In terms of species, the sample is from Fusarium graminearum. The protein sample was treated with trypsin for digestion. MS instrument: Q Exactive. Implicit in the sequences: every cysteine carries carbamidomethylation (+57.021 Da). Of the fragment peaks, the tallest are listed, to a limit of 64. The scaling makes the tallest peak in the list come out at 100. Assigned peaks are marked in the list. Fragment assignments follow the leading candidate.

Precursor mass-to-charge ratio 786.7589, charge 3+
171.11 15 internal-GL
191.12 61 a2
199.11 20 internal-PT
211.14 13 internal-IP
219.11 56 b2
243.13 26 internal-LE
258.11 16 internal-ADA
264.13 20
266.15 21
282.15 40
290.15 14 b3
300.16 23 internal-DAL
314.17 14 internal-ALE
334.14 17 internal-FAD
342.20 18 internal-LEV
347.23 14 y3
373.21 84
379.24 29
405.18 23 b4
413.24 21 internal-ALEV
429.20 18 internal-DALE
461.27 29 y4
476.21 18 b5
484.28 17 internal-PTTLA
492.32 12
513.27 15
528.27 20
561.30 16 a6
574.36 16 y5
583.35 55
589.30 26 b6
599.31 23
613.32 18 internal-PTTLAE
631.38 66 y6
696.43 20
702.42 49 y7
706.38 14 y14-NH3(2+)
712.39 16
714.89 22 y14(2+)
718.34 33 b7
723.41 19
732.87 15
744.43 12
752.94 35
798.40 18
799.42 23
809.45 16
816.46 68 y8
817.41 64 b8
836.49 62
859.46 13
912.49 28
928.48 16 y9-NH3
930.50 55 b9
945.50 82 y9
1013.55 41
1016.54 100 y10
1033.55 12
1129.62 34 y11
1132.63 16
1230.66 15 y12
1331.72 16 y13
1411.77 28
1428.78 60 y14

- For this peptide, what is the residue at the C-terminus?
  Lysine, written K.

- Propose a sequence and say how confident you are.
  1. AFADALEVIPTTLAENAGLNSIK (confident, 99%)

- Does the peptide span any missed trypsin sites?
  There are none.